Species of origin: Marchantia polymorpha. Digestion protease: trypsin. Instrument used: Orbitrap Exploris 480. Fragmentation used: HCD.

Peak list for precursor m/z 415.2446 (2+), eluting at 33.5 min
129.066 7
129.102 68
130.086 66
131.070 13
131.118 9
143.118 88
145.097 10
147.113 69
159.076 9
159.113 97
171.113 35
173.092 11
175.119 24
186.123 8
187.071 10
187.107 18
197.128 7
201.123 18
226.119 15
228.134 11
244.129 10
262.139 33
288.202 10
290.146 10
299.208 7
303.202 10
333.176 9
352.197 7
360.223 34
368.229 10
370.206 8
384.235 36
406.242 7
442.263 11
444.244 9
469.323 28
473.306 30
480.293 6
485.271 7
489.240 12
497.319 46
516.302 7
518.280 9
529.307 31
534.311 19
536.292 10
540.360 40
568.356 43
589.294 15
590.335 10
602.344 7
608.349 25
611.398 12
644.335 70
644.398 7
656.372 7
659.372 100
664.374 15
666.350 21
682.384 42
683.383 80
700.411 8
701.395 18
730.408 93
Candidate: VAGELGGVK
P(correct): 90%
Mods: none
Formula: C36H64N10O12
Calculated monoisotopic mass: 828.4705 Da
Error: +5.0 ppm
Explained intensity: 38%
Bond coverage: 7 of 8
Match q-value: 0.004
Observed mass: 828.475 Da
Order taken from the database: G7-V8
Ion assignments:
129.102,y1-H2O
130.086,y1-NH3
143.118,a2
147.113,y1
171.113,b2
228.134,b3
303.202,y3
360.223,y4
473.306,y5
602.344,y6
659.372,y7
730.408,y8